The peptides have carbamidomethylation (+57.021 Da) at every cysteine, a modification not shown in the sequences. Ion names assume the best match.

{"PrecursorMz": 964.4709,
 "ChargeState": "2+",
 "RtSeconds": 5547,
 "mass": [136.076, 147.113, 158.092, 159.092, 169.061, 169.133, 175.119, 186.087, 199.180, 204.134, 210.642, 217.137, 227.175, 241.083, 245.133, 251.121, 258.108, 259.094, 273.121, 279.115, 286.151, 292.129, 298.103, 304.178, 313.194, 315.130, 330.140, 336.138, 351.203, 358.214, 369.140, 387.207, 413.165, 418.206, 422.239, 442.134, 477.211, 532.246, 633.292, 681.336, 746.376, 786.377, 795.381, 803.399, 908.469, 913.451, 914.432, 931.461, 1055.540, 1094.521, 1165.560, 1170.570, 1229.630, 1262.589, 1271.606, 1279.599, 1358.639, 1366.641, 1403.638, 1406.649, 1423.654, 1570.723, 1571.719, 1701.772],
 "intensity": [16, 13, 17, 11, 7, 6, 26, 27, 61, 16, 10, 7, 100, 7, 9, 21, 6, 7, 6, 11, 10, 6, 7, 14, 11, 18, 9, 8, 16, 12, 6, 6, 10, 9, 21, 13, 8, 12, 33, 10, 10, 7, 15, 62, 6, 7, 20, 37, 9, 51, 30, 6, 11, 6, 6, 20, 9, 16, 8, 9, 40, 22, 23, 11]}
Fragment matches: 175.119 is y1, 418.206 is y3, 532.246 is y4, 633.292 is y5, 746.376 is y6, 803.399 is y7, 931.461 is y8, 1094.521 is y9, 1165.560 is y10, 1279.599 is y11, 1366.641 is y12, 1423.654 is y13, 1570.723 is y14, 1701.772 is y15, 227.175 is b2, 358.214 is b3, 158.092 is y1-NH3, 286.151 is y2-NH3, 786.377 is y7-NH3, 913.451 is y8-H2O, 914.432 is y8-NH3, 199.180 is a2, 217.137 is int LM-CO, 245.133 is int LM, 251.121 is int MF-CO, 273.121 is int SNA, 279.115 is int MF, 292.129 is int YQ, 330.140 is int GSNA, 336.138 is int MFG, 477.211 is int NAYQ, 136.076 is imm(Y), 1571.719 is y14 isotope
Peptide: ILMFGSNAYQGLTNDQR
Reliability: secure
Modifications: none
Calculated mass: 1926.9258 Da
Precursor mass error: +0.8 ppm
Cleavages seen: 14 of 16
Observed mass: 1926.927 Da
Probably mixed in: NAEEQSTDFINCVAFGK, 2+, precursor 965.44. Ions: 147.113 is y1, 186.087 is b2, 204.134 is y2, 315.130 is b3, 351.203 is y3, 422.239 is y4, 681.336 is y6, 795.381 is y7, 908.469 is y8, 1271.606 is y11, 1358.639 is y12

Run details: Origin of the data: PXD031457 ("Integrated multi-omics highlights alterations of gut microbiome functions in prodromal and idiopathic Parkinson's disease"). Sample conditions: organism: human gut metagenome; material: feces. Proteolysis: trypsin. Data acquired on Q Exactive HF.